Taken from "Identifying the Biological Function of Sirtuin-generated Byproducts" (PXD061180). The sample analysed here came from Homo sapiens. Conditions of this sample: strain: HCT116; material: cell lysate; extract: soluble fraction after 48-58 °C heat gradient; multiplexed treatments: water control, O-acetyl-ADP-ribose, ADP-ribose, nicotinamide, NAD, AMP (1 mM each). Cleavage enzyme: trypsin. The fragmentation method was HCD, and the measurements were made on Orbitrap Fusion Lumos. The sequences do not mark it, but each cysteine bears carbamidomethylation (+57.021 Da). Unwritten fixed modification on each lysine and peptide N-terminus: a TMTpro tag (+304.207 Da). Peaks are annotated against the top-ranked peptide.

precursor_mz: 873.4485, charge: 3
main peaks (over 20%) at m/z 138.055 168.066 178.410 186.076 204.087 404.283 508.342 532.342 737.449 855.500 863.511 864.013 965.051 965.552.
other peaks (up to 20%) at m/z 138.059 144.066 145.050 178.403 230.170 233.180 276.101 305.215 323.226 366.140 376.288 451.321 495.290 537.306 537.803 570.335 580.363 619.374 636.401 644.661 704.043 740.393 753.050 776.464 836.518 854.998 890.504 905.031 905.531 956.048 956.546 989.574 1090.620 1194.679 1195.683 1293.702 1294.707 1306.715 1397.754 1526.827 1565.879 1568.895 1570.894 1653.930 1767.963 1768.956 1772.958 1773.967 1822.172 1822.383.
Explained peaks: 138.055: HexNAc fragment oxonium, 144.066: HexNAc fragment oxonium, 168.066: HexNAc-2H2O oxonium, 186.076: HexNAc-H2O oxonium, 204.087: HexNAc oxonium, 305.215: cleaved tag, 366.140: HexHexNAc oxonium, 376.288: a1, 404.283: b1, 451.321: y1, 508.342: y2, 532.342: b2, 619.374: y3-NH3, 636.401: y3, 737.449: y4, 776.464: b4, 836.518: y5, 863.511: Y0++, 864.013: Y0++ 13C, 890.504: b5, 965.051: Y1++, 965.552: Y1++ 13C, 989.574: b6, 1090.620: b7, 1194.679: y8, 1195.683: y8 13C
Likeliest peptide: VQPFN(HexNAc2Hex3)VTQGK, 90%
Chemical formula: C100[13C]14H186N18[15N]4O46
Theoretical neutral mass: 2617.3243 Da
Order taken from the database: P3-F4